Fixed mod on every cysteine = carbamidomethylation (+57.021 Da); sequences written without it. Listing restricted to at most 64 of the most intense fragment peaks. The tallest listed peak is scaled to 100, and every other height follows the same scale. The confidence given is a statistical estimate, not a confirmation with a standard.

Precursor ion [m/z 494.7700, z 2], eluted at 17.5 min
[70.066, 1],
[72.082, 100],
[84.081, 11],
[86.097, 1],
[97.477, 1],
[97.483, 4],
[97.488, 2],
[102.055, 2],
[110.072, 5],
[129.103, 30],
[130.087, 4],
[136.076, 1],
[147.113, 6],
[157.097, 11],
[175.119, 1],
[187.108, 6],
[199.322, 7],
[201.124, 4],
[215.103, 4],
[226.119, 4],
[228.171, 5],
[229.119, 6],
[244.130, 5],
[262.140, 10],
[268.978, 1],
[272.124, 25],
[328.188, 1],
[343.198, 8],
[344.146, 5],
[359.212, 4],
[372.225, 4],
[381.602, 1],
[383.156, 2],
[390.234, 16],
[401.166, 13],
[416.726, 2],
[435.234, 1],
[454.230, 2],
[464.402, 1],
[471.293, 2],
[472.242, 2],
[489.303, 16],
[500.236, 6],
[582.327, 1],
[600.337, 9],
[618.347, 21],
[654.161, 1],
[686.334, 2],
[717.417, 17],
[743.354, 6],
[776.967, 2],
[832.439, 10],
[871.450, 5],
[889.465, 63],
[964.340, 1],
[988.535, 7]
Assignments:
147.113 y1+ +K
262.140 y2+ +D
390.234 y3+ +K
489.303 y4+ +V
618.347 y5+ +E
717.417 y6+ +V
359.212 y6++
832.439 y7+ +D
416.726 y7++
889.465 y8+ +G
157.097 b2+ +VG
272.124 b3+ +D
500.236 b5+ +VE
130.087 y1-NH3+
372.225 y3-H2O+
471.293 y4-H2O+
600.337 y5-H2O+
871.450 y8-H2O+
129.103 a2+
244.130 a3+
472.242 a5+
988.535 precursor+
187.108 int. DV-CO
201.124 int. VE-CO
215.103 int. DV
228.171 int. VK
229.119 int. VE
328.188 int. VEV
343.198 int. VKD
344.146 int. DVE
401.166 int. GDVE
72.082 immonium V
84.081 immonium K-NH3
102.055 immonium E
Candidates:
#1 VGDVEVKDK (99%)
PTMs: none | Elemental formula: C42H73N11O16 | Calculated monoisotopic mass: 987.5237 Da | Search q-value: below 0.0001 | Neutral mass: 987.525 Da | Residues the ladder does not order: none

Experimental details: Recorded for this sample: organism: Treponema phagedenis; material: cell pellet. For digestion, trypsin was used. Spectra from Q Exactive.